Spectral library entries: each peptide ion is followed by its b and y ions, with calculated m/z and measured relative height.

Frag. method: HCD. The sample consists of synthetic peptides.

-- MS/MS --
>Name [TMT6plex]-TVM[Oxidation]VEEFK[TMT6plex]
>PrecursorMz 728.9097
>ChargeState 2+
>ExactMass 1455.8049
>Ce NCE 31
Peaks
> mz: 331.2179 i: 86 ann: b1
> mz: 376.2757 i: 71 ann: y1
> mz: 430.2863 i: 100 ann: b2
> mz: 523.3442 i: 86 ann: y2
> mz: 577.3217 i: 29 ann: b3
> mz: 652.3867 i: 71 ann: y3
> mz: 676.3901 i: 29 ann: b4
> mz: 781.4293 i: 71 ann: y4
> mz: 805.4327 i: 29 ann: b5
> mz: 880.4977 i: 43 ann: y5
> mz: 934.4753 i: 43 ann: b6
> mz: 1027.5332 i: 29 ann: y6
> mz: 1081.5437 i: 14 ann: b7
> mz: 1126.6016 i: 29 ann: y7

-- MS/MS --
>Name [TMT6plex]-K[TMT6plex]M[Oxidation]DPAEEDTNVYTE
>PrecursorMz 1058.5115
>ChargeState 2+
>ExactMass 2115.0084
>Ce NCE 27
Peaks
> mz: 249.1081 i: 6 ann: y2
> mz: 412.1714 i: 4 ann: y3
> mz: 587.4281 i: 2 ann: b1
> mz: 638.3364 i: 4 ann: b7^2
> mz: 695.8499 i: 22 ann: b8^2
> mz: 746.3737 i: 8 ann: b9^2
> mz: 803.3951 i: 62 ann: b10^2
> mz: 849.4904 i: 35 ann: b3
> mz: 852.9294 i: 100 ann: b11^2
> mz: 934.4611 i: 48 ann: b12^2
> mz: 984.9849 i: 21 ann: b13^2
> mz: 1146.6229 i: 2 ann: b6
> mz: 1267.5325 i: 9 ann: y11
> mz: 1275.6655 i: 2 ann: b7
> mz: 1390.6925 i: 2 ann: b8
> mz: 1491.7401 i: 1 ann: b9
> mz: 1605.7831 i: 1 ann: b10
> mz: 1704.8514 i: 1 ann: b11

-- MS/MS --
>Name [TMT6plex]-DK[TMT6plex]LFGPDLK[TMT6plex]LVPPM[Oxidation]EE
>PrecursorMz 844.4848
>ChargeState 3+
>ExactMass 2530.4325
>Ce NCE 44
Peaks
> mz: 148.0604 i: 17 ann: y1
> mz: 277.1030 i: 10 ann: y2
> mz: 345.1971 i: 47 ann: b1
> mz: 351.7312 i: 22 ann: b2^2
> mz: 408.2732 i: 26 ann: b3^2
> mz: 424.1384 i: 12 ann: y3
> mz: 481.8074 i: 24 ann: b4^2
> mz: 510.3181 i: 26 ann: b5^2
> mz: 521.1912 i: 26 ann: y4
> mz: 616.3580 i: 100 ann: b7^2
> mz: 618.2440 i: 34 ann: y5
> mz: 672.9000 i: 12 ann: b8^2
> mz: 702.4550 i: 34 ann: b2
> mz: 815.5391 i: 31 ann: b3
> mz: 851.5290 i: 55 ann: b9^2
> mz: 908.0710 i: 12 ann: b10^2
> mz: 957.6052 i: 3 ann: b11^2
> mz: 962.6075 i: 22 ann: b4
> mz: 1019.6290 i: 19 ann: b5
> mz: 1187.6543 i: 5 ann: y8
> mz: 1231.7087 i: 36 ann: b7
> mz: 1344.7927 i: 9 ann: b8